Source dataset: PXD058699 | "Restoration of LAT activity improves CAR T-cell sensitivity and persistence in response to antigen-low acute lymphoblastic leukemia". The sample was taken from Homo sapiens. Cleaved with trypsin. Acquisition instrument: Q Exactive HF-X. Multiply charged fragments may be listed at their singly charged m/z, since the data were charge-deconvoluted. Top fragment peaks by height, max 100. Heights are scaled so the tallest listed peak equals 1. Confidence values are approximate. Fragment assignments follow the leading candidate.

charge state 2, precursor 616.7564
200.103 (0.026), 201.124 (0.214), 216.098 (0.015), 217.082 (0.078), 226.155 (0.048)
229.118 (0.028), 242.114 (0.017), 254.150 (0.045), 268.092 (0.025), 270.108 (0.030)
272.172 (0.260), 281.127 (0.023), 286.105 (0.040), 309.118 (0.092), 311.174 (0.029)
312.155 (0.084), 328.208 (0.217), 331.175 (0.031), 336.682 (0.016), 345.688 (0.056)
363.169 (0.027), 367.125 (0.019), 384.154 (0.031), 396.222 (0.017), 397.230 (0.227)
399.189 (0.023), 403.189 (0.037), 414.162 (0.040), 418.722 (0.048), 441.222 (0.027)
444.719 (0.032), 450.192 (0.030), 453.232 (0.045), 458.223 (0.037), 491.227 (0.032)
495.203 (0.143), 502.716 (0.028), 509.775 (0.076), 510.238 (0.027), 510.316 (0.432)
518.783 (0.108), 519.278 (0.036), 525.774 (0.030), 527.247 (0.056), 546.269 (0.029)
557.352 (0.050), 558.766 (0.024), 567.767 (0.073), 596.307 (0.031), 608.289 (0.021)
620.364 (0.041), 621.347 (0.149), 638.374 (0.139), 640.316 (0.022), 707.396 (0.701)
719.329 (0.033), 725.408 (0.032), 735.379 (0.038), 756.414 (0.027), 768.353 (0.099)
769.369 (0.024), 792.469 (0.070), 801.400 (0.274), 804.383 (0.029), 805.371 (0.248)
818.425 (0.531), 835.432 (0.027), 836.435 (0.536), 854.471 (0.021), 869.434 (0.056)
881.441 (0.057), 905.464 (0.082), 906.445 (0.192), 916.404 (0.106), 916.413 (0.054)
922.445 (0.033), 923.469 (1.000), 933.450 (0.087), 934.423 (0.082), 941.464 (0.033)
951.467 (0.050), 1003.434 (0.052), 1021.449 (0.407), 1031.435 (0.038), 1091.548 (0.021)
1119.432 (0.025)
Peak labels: 328.208 y2; 495.203 y3; 608.289 y4; 1119.432 y8; 201.124 b2; 397.230 y3-H3PO4; 510.316 y4-H3PO4; 638.374 y5-H3PO4; 719.329 y5-NH3; 805.371 y6-H3PO4; 403.189 y6-H3PO4++; 934.423 y7-H3PO4; 1021.449 y8-H3PO4; 312.155 b3-H2O; 399.189 b4-H3PO4; 527.247 b5-H3PO4; 567.767 p-H3PO4++
Assignment: LSES[Phospho]QLS[Phospho]FR[Label:13C(6)]
Probability correct: 0.98
Modified residues: phosphorylation on S4, phosphorylation on S7 and a heavy SILAC label on R9; Chemical formula: C40[13C]6H77N13O22P2; Monoisotopic mass: 1231.4983 Da; Share of listed intensity explained: 29%; Bonds covered: 5 of 8; Protein: RNA-binding protein 14 (RBM14, Q96PK6); Organism: Homo sapiens